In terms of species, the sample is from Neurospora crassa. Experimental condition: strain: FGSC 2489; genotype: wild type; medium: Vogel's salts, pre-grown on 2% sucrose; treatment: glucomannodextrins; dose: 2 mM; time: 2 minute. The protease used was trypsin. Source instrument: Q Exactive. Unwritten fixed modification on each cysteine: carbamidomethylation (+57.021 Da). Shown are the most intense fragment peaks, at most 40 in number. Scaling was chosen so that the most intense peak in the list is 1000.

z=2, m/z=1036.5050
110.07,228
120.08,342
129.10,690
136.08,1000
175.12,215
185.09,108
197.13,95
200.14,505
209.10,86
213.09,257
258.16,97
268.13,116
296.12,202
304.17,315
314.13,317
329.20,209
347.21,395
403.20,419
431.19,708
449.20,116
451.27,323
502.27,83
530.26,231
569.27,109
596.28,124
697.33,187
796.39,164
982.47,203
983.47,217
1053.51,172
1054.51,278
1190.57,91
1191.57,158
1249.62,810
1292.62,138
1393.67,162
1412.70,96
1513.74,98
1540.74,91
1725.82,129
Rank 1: AKFPDTYPDLNLMDLYR 90%
Modified residues: none; Monoisotopic mass: 2071.0085 Da; Precursor mass error: -6.3 ppm; Share of listed intensity explained: 50%; Bond coverage: 8 of 16; Protein's organism: Neurospora crassa; Measured neutral mass: 2070.995 Da; Order not fixed by the main ion series: A1-K2, P4-D5, P8-L12, M13-D14, L15-Y16
Peak labels: 175.12 is y1 | 451.27 is y3 | 697.33 is y5 | 1249.62 is y10 | 1412.70 is y11 | 1513.74 is y12 | 1725.82 is y14 | 200.14 is b2 | 347.21 is b3 | 329.20 is b3-H2O | 185.09 is PD-CO internal | 213.09 is PD internal | 296.12 is PDT-H2O internal | 314.13 is PDT internal | 120.08 is imm(F) | 136.08 is imm(Y)